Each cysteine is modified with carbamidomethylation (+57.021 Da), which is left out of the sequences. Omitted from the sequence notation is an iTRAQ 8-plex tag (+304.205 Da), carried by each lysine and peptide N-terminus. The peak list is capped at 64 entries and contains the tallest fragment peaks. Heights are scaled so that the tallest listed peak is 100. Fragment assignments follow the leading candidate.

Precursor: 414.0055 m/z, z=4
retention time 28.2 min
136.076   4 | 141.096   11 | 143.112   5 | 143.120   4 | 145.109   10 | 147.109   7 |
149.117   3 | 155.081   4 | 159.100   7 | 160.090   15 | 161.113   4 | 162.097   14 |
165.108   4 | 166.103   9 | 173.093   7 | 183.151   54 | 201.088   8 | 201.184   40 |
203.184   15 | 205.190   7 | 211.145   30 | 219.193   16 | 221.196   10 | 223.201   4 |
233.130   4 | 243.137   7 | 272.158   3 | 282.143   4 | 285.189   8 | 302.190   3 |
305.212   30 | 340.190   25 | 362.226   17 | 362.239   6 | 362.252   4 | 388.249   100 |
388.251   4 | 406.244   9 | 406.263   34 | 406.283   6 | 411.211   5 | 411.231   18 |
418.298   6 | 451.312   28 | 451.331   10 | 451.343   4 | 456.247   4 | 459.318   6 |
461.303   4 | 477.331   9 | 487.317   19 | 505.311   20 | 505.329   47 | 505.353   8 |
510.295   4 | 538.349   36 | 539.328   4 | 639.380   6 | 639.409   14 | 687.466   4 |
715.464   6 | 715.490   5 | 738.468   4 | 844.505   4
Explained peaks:
| m/z | ion |
|---|---|
| 505.329 | b2 |
| 538.349 | y2 |
| 406.263 | b1 |
| 305.212 | intact tag |
| 451.312 | y1 |
| 487.317 | b2-H2O |
| 639.409 | y3 |
| 477.331 | a2 |
| 715.464 | b4 |
| 844.505 | b5 |
| 738.468 | y4 |
| 510.295 | internal-PIEAV |
| 687.466 | a4 |
| 272.158 | internal-AVT |
Top hit: TVPIEAVTSK, near certain
Mods: only the fixed ones
Theoretical neutral mass: 1651.9970 Da
Mass error: -2.5 ppm
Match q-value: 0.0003
Order not fixed by the main ion series: P3-I4

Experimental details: The sample was sourced from Mus musculus. Protein cleavage by trypsin. Instrument: TripleTOF 5600.